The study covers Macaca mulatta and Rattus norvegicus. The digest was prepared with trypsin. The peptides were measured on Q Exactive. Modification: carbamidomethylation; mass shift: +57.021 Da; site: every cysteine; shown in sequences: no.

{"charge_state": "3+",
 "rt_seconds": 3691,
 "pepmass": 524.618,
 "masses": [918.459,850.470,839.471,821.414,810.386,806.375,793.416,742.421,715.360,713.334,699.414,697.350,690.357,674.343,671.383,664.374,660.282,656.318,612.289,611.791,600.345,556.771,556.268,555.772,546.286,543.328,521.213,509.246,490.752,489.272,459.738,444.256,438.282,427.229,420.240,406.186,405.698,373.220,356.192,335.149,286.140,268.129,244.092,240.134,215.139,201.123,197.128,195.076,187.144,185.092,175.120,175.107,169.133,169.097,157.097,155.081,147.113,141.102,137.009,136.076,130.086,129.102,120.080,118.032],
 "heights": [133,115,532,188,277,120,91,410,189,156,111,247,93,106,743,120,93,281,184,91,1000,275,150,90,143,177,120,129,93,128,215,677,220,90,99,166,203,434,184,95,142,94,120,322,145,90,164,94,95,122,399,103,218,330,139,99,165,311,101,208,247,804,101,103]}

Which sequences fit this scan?
TTTLSGTAPAAGVAPTR (near certain, 99%)

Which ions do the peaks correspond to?
175.120,y1
373.220,y3
444.256,y4
543.328,y5
600.345,y6
671.383,y7
742.421,y8
839.471,y9
420.240,y9^2
356.192,y3-17
427.229,y4-17
185.092,b2-18
286.140,b3-18
715.360,b8-18
175.107,a2
240.134,internal-APA

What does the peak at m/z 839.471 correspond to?
Peak m/z 839.471 -> y9: the last 9 residues (PAAGVAPTR), charge 1+.

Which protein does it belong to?
Microtubule-associated protein (MAP4, F7BEU8, Macaca mulatta), residues 2000 to 2016 (shared; other genes: 2).

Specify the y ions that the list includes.
y1, y3, y4, y5, y6, y7, y8 and y9.